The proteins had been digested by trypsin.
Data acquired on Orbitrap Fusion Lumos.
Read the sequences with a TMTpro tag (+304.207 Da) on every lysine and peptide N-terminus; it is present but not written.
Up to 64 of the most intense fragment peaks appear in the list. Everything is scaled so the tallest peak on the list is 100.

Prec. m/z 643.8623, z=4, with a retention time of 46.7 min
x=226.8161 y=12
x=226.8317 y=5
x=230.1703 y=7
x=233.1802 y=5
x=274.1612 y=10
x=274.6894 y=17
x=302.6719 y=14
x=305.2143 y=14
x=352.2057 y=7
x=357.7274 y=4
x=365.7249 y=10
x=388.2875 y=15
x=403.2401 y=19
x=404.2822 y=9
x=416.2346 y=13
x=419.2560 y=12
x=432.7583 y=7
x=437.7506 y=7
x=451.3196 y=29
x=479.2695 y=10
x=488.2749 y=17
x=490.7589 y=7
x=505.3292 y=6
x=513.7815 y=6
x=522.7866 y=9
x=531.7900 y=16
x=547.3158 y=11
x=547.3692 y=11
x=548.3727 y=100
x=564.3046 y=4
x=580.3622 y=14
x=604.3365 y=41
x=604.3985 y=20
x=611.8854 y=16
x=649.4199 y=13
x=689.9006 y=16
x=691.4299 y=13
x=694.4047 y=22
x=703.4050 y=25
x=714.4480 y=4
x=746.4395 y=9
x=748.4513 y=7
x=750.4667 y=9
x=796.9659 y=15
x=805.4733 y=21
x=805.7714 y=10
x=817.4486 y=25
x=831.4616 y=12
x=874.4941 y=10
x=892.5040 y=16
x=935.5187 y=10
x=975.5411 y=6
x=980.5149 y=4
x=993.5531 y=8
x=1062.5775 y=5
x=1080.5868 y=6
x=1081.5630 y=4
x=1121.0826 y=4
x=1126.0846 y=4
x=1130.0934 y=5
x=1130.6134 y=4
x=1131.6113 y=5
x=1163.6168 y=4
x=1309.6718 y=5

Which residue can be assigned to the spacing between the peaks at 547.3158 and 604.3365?
gap=57.0207; residue=glycine (G); residue mass=57.0215

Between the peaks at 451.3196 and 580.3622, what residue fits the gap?
It works out to 129.0426, which fits glutamate (E) (residue mass 129.0426).

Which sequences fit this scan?
#1 NQGVNYTLDKHNEK (confidence 99%)

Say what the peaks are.
604.3365	b3
451.3196	y1
703.4050	b4
817.4486	b5
694.4047	y3
689.9006	y6^2+
796.9659	y8^2+
580.3622	y2
305.2143	cleaved tag
416.2346	y4^2+
419.2560	b1
831.4616	y4
547.3158	b2
935.5187	y10^2+
746.4395	y7^2+
1309.6718	b9
980.5149	b6
1081.5630	b7

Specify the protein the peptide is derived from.
BMP family ABC transporter substrate-binding protein (B9G79_16100, A0A1Z3NBX7), residues 282 to 295.